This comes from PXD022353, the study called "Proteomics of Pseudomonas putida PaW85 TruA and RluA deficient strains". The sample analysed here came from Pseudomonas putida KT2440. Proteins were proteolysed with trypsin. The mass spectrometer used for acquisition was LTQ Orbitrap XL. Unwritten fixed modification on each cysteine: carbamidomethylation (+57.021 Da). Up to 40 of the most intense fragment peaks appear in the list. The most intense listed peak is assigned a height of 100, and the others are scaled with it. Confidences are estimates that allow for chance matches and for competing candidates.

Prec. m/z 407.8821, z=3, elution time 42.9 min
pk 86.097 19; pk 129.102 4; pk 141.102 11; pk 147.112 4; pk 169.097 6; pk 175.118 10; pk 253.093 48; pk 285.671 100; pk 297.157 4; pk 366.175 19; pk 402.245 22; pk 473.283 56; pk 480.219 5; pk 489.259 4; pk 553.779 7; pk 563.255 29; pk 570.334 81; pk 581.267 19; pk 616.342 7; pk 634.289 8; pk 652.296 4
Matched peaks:
86.097 immonium L/I
141.102 internal-AP-28
169.097 internal-AP
175.118 y1
253.093 b2
285.671 y5(2+)
297.157 internal-PAQ
366.175 b3
402.245 y3
473.283 y4
480.219 b5
563.255 b6-18
570.334 y5
581.267 b6
634.289 b7-18
Peptide: DHIGGTAPAQVR (99%)
Modifications: none; Calculated monoisotopic mass: 1220.6262 Da; Precursor mass error: -1.4 ppm; Bond coverage: 8 of 11; Observed mass: 1220.624 Da